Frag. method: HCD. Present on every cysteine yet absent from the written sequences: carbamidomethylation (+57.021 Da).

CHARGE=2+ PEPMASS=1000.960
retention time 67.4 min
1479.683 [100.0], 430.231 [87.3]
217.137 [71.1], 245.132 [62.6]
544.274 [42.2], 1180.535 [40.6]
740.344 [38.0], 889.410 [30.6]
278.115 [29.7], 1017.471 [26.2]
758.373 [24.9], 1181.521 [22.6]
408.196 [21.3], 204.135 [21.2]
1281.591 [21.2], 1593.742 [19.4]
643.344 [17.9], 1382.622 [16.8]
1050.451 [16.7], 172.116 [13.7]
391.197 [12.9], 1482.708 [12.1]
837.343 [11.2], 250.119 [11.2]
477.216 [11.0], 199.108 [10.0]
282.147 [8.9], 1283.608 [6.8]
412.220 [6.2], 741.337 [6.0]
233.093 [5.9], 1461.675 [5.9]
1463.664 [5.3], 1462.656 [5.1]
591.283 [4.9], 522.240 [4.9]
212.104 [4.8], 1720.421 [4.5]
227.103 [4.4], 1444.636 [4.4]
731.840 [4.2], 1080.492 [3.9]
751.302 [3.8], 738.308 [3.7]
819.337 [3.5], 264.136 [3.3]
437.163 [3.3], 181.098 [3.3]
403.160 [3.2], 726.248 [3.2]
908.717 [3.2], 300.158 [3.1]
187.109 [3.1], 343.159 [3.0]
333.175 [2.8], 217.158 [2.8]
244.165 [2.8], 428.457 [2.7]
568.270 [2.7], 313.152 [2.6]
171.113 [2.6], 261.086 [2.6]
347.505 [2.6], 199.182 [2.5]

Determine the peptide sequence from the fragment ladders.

For the precursor at m/z 1000.960 in charge state 2+, the neutral mass is 1999.905 Da.

We read the y series from the C-terminus, starting from water plus a proton (19.018):
y2 204.135: +185.117 = a gap that could be G + K
y3 333.175: +129.040 = E
y4 430.231: +97.056 = P
y5 544.274: +114.043 = N
y6 643.344: +99.070 = V
y7 758.373: +115.029 = D
y8 889.410: +131.037 = M
y9 1017.471: +128.061 = Q
y10 1180.535: +163.064 = Y
y11 1281.591: +101.056 = T
y12 1382.622: +101.031 = T
y13 1479.683: +97.061 = P
Final y -> MH+: 521.23 = an open gap

b ions, from the N-terminus, starting at a proton (1.007):
b2 245.132: +244.125 = a gap that could be F + P, or L/I + M
b3 408.196: +163.064 = Y
b4 522.240: +114.044 = N

What the steps support is [244.125]YNPTTYQMDVNPE[185.117]; they leave the rest open.

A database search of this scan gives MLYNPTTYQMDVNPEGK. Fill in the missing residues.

ML weighs 244.125, for the gap of 244.125.
GK weighs 185.116, for the gap of 185.117.
Peptide mass: 1999.902 Da (calculated).

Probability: 99%
Fragment assignments:
171.113 → internal PT-CO
181.098 → internal PT-H2O
187.109 → y2-NH3
199.108 → internal PT
204.135 → y2
212.104 → internal NP
217.137 → a2
227.103 → internal PE
245.132 → b2
250.119 → internal YN-CO
278.115 → internal YN
282.147 → internal PTT-H2O
300.158 → internal PTT
313.152 → internal NPT
333.175 → y3
391.197 → internal LYN
408.196 → b3
412.220 → y4-H2O
430.231 → y4
522.240 → b4
544.274 → y5
591.283 → internal PTTYQ
643.344 → y6
740.344 → y13++
741.337 → y7-NH3
758.373 → y7
889.410 → y8
1017.471 → y9
1180.535 → y10
1281.591 → y11
1382.622 → y12
1461.675 → y13-H2O
1462.656 → y13-NH3
1463.664 → y13-NH3 13C
1479.683 → y13